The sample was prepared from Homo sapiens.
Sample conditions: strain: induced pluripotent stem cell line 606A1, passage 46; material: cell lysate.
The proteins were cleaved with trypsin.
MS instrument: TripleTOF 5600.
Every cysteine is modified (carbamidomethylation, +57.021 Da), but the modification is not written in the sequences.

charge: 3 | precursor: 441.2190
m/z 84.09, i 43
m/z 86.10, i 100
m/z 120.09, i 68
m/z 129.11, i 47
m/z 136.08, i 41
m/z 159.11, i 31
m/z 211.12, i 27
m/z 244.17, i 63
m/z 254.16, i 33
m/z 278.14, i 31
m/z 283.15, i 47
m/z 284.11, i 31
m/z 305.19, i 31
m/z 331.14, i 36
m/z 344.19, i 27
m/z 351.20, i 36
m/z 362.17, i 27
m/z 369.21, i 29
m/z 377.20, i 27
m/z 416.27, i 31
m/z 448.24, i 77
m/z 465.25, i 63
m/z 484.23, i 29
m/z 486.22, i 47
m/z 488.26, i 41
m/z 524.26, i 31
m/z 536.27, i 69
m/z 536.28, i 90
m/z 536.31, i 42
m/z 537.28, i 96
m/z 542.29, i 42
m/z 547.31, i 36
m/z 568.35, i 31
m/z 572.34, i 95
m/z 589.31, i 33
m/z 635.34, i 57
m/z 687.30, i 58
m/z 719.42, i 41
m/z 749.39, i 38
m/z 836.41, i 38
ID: AEGDISNVANGFK
Match confidence: highly likely
Mods: none
Formula: C56H88N16O21
Matched intensity: 25%
Cleavages seen: 6 of 12
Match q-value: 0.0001
From protein: Ataxin-10 (ATXN10, Q9UBB4)
Location: 359-371
Protein's organism: Homo sapiens
Order not shown by the fragments: A1-I5, G11-K13
Labelled peaks:
- 351.20: y3
- 465.25: y4
- 486.22: b5
- 524.26: y10-17^2
- 536.28: y5
- 635.34: y6
- 687.30: b7
- 749.39: y7
- 836.41: y8